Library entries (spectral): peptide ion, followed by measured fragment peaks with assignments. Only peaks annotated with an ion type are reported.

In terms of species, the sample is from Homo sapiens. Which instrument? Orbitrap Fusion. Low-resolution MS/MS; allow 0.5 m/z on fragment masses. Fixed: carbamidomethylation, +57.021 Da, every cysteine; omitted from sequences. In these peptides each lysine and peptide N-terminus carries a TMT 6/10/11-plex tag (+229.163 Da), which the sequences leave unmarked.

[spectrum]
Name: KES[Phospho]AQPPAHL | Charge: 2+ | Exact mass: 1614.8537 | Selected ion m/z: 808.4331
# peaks
m/z 269.11 intensité 39 y2
m/z 437.19 intensité 48 y4
m/z 492.69 intensité 52 b5-H3PO4²⁺
m/z 516.20 intensité 68 y5-H2O
m/z 534.22 intensité 1000 y5
m/z 535.15 intensité 74 y5 isotope
m/z 541.38 intensité 61 b6-H3PO4²⁺
m/z 587.29 intensité 61 b1
m/z 625.20 intensité 144 b8-H3PO4²⁺
m/z 644.30 intensité 37 y6-H2O
m/z 693.81 intensité 401 b9-H3PO4²⁺
m/z 733.40 intensité 59 y7
m/z 742.85 intensité 241 b9²⁺
m/z 785.37 intensité 111 b3-H3PO4
m/z 799.39 intensité 227 prec-H2O²⁺
m/z 802.20 intensité 31 y8-H3PO4
m/z 856.46 intensité 77 b4-H3PO4
m/z 984.49 intensité 588 b5-H3PO4
m/z 1081.45 intensité 34 b6-H3PO4
m/z 1082.48 intensité 639 b5
m/z 1249.59 intensité 112 b8-H3PO4
m/z 1347.58 intensité 31 b8
ID confidence: 99%

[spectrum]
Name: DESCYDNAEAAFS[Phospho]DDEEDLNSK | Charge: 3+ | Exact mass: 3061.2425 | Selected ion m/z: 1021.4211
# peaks
m/z 345.13 intensité 187 b1
m/z 376.19 intensité 496 y1
m/z 463.23 intensité 718 y2
m/z 464.15 intensité 170 y2 isotope
m/z 474.22 intensité 313 b2
m/z 560.25 intensité 192 y3-NH3
m/z 577.26 intensité 1000 y3
m/z 578.25 intensité 275 y3 isotope
m/z 647.27 intensité 118 y9²⁺
m/z 673.27 intensité 176 y4-NH3
m/z 690.39 intensité 478 y4
m/z 691.31 intensité 226 y4 isotope
m/z 721.23 intensité 788 b4
m/z 722.25 intensité 204 b4 isotope
m/z 805.38 intensité 446 y5
m/z 806.28 intensité 187 y5 isotope
m/z 884.19 intensité 347 b5
m/z 934.42 intensité 375 y6
m/z 935.43 intensité 188 y6 isotope
m/z 999.29 intensité 699 b6
m/z 1063.55 intensité 208 y7
m/z 1064.37 intensité 127 y7 isotope
m/z 1113.34 intensité 519 b7
m/z 1114.39 intensité 225 b7 isotope
m/z 1184.35 intensité 383 b8
m/z 1185.31 intensité 216 b8 isotope
m/z 1313.38 intensité 458 b9
m/z 1314.41 intensité 417 b9 isotope
m/z 1362.55 intensité 246 y10-H3PO4
m/z 1363.52 intensité 180 y10-H3PO4 isotope
m/z 1384.48 intensité 556 b10
m/z 1385.44 intensité 257 b10 isotope
m/z 1455.48 intensité 237 b11
m/z 1456.48 intensité 163 b11 isotope
m/z 1509.59 intensité 245 y11-H3PO4
m/z 1510.58 intensité 260 y11-H3PO4 isotope
ID confidence: 99%

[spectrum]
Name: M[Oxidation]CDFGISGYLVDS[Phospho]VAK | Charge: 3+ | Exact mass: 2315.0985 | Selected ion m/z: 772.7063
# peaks
m/z 308.08 intensité 80 y4-H3PO4²⁺
m/z 365.63 intensité 50 y5-H3PO4²⁺
m/z 376.21 intensité 357 y1
m/z 428.73 intensité 169 b5²⁺
m/z 447.27 intensité 1000 y2
m/z 448.24 intensité 70 y2 isotope
m/z 485.22 intensité 192 b6²⁺
m/z 528.71 intensité 88 b7²⁺
m/z 546.29 intensité 159 y3
m/z 548.31 intensité 126 b8-H2O²⁺
m/z 557.10 intensité 49 b8²⁺
m/z 615.41 intensité 219 y4-H3PO4
m/z 638.82 intensité 73 b9²⁺
m/z 652.15 intensité 119 b3
m/z 713.32 intensité 72 y4
m/z 730.38 intensité 491 y5-H3PO4
m/z 731.27 intensité 70 y5-H3PO4 isotope
m/z 799.32 intensité 65 b4
m/z 828.32 intensité 51 y5
m/z 829.39 intensité 234 y6-H3PO4
m/z 856.26 intensité 371 b5
m/z 927.32 intensité 66 y6
m/z 969.31 intensité 291 b6
m/z 970.15 intensité 40 b6 isotope
m/z 1056.36 intensité 106 b7
m/z 1095.44 intensité 75 b8-H2O
m/z 1113.38 intensité 488 b8
m/z 1114.28 intensité 45 b8 isotope
m/z 1248.46 intensité 82 a9
m/z 1276.50 intensité 347 b9
m/z 1277.63 intensité 60 b9 isotope
m/z 1389.52 intensité 133 b10
ID confidence: 99%